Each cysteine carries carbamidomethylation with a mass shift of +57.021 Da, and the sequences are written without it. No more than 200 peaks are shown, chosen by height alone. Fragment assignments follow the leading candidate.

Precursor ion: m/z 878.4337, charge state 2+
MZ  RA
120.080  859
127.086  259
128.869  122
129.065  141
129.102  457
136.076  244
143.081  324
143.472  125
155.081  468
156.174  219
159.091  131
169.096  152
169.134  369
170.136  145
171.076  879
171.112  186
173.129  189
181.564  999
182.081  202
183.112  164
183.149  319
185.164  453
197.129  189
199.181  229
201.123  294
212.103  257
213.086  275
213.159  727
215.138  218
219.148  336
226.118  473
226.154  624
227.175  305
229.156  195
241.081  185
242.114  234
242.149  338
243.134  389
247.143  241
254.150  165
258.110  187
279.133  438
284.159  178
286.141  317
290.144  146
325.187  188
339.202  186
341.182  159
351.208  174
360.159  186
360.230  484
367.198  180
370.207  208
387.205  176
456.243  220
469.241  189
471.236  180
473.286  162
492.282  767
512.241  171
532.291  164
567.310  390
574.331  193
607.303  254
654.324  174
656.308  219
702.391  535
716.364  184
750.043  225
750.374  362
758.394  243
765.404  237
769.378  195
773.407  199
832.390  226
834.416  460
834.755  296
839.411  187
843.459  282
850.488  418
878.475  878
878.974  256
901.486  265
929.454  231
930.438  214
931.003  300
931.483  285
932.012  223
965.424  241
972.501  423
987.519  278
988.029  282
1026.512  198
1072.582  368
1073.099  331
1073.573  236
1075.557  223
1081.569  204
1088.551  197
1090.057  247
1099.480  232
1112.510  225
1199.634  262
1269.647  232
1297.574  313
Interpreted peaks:
* 492.282 = y_4
* 607.303 = y_5 +D
* 965.424 = y_8 +DEN
* 1112.510 = y_9 +F
* 1297.574 = y_11 +AN
* 213.159 = b_2 +LV
* 360.230 = b_3 +F
* 832.390 = y_7-H2O
* 185.164 = a_2
* 120.080 = immonium F
Proposed peptide: LVFVANFDENDPKTF
Conf.: 99%
Chemical formula: C82H118N18O25; Theoretical neutral mass: 1754.8516 Da; Precursor error: +0.7 ppm; Share of listed intensity explained: 15%; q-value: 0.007; Protein's organism: Homo sapiens

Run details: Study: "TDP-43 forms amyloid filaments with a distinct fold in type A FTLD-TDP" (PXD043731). Sampled organism(s): Homo sapiens. Peptides were generated by digestion with chymotrypsin. MS instrument: Orbitrap Eclipse | fragmentation: HCD.